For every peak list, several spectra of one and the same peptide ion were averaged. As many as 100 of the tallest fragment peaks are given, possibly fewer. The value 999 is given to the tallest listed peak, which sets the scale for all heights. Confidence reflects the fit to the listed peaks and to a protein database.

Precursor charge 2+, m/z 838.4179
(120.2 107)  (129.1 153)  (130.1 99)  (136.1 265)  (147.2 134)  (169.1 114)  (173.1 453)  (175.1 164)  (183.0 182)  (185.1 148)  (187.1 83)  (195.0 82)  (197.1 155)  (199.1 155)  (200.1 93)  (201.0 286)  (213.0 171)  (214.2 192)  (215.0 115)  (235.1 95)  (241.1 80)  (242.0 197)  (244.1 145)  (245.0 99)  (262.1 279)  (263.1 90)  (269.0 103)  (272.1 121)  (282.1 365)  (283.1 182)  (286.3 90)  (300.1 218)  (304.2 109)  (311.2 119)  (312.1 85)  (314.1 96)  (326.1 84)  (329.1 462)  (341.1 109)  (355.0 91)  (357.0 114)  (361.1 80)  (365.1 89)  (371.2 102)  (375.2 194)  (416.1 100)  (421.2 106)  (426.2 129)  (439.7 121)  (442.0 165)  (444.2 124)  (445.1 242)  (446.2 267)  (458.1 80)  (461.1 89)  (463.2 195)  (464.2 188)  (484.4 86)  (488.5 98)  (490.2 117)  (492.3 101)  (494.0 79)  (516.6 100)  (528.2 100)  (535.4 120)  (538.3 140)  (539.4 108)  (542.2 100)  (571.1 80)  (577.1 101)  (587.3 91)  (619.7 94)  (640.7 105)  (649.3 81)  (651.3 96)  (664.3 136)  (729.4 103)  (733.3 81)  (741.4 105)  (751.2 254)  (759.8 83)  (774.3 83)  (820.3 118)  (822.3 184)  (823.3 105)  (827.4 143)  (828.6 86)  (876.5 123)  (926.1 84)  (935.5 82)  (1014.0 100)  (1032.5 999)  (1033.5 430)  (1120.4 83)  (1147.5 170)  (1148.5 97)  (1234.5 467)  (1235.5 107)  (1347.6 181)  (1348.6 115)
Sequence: SIQLSDPLASSSWER
Probability correct: 0.99
Runners-up: none close
PTMs: none; Share of listed intensity explained: 35%; Bonds covered: 13 of 14; Order taken from the database: S1-I2
Fragment assignments:
* 175.1 = y1+
* 304.2 = y2+
* 490.2 = y3+
* 577.1 = y4+
* 664.3 = y5+
* 751.2 = y6+
* 822.3 = y7+
* 935.5 = y8+
* 1032.5 = y9+
* 1147.5 = y10+
* 1234.5 = y11+
* 1347.6 = y12+
* 201.0 = b2+
* 329.1 = b3+
* 741.4 = b7+
* 183.0 = b2-H2O+
* 173.1 = a2+
* 823.3 = y7+ iso1
* 1033.5 = y9+ iso1
* 1148.5 = y10+ iso1
* 1235.5 = y11+ iso1
* 1348.6 = y12+ iso1

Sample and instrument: Source organism: Zea mays. The data were collected using HCD fragmentation. Fragment masses are of low resolution, good to about 0.5 m/z.